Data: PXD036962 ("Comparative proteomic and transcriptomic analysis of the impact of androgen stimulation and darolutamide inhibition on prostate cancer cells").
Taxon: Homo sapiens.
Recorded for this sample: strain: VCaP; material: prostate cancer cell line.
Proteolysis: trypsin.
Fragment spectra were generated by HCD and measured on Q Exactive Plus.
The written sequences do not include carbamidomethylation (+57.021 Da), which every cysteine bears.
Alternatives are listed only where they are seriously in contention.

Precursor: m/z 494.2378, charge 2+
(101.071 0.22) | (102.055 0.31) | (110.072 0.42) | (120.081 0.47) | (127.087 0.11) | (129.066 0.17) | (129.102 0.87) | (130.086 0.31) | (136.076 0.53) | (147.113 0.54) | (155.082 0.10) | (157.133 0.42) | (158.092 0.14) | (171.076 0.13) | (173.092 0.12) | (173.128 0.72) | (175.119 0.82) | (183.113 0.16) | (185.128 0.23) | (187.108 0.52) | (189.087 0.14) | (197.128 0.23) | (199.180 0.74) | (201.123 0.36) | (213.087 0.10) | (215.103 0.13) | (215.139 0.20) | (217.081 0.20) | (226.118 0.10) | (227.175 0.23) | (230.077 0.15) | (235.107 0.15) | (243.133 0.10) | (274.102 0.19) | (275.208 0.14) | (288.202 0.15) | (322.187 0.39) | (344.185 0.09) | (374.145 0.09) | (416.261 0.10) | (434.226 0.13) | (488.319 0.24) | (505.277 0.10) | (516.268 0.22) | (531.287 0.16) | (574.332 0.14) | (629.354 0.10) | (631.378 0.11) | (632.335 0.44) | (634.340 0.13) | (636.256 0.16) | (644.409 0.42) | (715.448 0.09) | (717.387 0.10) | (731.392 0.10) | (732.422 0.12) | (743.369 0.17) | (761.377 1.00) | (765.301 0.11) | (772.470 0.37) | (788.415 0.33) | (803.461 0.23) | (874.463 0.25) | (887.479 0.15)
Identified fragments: imm H (110.072), imm F (120.081), y1-NH3 (158.092), y1 (175.119), b3 (230.077), y2 (322.187), y5++ (344.185)
Best candidate: N[+0.9840]GGAHLDFR
Match confidence: very low, 35%
Observed mass: 986.461 Da